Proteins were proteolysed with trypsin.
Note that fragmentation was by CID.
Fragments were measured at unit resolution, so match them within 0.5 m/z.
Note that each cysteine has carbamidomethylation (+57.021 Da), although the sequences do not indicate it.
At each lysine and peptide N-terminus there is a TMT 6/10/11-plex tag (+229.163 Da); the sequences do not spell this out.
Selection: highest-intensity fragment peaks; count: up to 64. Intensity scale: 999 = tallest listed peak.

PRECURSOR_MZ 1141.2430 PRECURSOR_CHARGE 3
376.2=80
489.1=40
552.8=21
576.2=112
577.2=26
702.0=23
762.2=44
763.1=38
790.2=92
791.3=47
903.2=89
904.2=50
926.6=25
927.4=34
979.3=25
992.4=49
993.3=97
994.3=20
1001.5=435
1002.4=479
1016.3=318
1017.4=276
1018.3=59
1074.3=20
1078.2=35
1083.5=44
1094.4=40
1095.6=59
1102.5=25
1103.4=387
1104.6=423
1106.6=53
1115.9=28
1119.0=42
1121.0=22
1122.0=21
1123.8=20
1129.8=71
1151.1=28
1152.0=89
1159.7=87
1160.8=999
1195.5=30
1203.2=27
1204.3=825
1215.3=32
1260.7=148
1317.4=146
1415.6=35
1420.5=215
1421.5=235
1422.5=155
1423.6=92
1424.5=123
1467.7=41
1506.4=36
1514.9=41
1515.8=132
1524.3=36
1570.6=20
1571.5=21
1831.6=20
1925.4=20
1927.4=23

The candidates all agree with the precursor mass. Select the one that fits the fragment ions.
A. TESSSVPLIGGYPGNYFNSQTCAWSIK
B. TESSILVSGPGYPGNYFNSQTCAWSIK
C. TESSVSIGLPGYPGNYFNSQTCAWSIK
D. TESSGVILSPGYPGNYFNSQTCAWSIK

It is D, TESSGVILSPGYPGNYFNSQTCAWSIK. The number of matched b and y ions is 11 for A, 13 for B, 13 for C and 17 for D.

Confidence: confident
Assigned peaks: y1 = 376.2, y2 = 489.1, y3 = 576.2, y3 M+1 = 577.2, b6 = 790.2, b6 M+1 = 791.3, b7 = 903.2, b7 M+1 = 904.2, b16++ = 926.6, y15-H2O++ = 992.4, y6 = 993.3, y6 M+1 = 994.3, y15++ = 1001.5, b8 = 1016.3, y7 = 1094.4, b9 = 1103.4, y18++ = 1159.7, b12 = 1420.5, b12 M+1 = 1421.5, y11 = 1570.6, y11 M+1 = 1571.5